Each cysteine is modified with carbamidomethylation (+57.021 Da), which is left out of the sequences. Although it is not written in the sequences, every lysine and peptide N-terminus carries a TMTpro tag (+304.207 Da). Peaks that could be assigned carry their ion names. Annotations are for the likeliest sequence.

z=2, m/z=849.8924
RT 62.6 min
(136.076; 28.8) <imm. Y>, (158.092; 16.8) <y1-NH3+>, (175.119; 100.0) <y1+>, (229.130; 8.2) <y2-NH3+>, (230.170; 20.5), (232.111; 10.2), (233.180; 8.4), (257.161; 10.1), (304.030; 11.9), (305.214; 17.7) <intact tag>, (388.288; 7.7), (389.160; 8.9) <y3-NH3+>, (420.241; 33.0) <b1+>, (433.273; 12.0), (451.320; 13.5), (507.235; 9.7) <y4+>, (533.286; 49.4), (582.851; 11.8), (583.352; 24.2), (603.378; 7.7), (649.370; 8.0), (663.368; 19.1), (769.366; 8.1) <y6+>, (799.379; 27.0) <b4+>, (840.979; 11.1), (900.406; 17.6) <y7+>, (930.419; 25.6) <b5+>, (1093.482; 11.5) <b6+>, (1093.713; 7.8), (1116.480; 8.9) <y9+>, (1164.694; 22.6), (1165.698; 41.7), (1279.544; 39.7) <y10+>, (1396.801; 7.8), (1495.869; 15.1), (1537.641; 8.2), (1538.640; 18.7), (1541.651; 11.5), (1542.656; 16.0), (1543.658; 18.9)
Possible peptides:
1. DYSEMYVTCAR (almost certain, 99%)
Elemental formula: C66[13C]7H112N16[15N]2O24S2; Error: -0.7 ppm; Intensity explained: 48%; Taxon: Rattus norvegicus; Observed mass: 1697.770 Da; Order not shown by the fragments: S3-E4, T8-A10

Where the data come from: The sample was obtained from Rattus norvegicus. The sample: strain: Wistar (RjHan:WI), male; material: liver; fraction: 2. Digestion: trypsin. Setup: Q Exactive HF, HCD.